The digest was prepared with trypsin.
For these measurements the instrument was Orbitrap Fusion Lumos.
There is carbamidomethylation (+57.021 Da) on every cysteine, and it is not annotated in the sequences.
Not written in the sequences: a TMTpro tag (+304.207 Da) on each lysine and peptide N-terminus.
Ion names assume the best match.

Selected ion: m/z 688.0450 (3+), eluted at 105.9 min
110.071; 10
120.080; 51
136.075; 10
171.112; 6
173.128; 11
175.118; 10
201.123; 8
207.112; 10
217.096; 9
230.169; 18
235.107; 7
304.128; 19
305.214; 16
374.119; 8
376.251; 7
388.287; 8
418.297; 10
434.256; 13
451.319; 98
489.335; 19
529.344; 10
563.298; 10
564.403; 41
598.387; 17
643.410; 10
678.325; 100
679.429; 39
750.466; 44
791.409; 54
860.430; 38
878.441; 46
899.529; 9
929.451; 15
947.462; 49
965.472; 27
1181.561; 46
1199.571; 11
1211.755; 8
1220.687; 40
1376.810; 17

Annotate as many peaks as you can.
451.319 [y(1) +K], 564.403 [y(2) +L], 679.429 [y(3) +D], 750.466 [y(4) +A], 434.256 [b(1) +E], 563.298 [b(2) +E], 678.325 [b(3) +D], 791.409 [b(4) +L], 878.441 [b(5) +S], 965.472 [b(6) +S], 1199.571 [b(8) +FS], 860.430 [b(5)-H2O], 947.462 [b(6)-H2O], 1181.561 [b(8)-H2O], 173.128 [internal LS-CO], 201.123 [internal LS], 207.112 [internal SF-CO], 217.096 [internal SF-H2O], 235.107 [internal SF], 120.080 [F immonium], 305.214 [whole tag]

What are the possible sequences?
EEDLSSFSIADLK
How sure: secure

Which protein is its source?
Leukotriene A-4 hydrolase (Lta4h, P24527), residues 481 to 493.

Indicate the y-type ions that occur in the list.
y1, y2, y3 and y4.

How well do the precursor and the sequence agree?
The calculated m/z comes out at 688.0448, for an error of +0.2 ppm.

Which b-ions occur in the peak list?
b1, b2, b3, b4, b5, b6 and b8.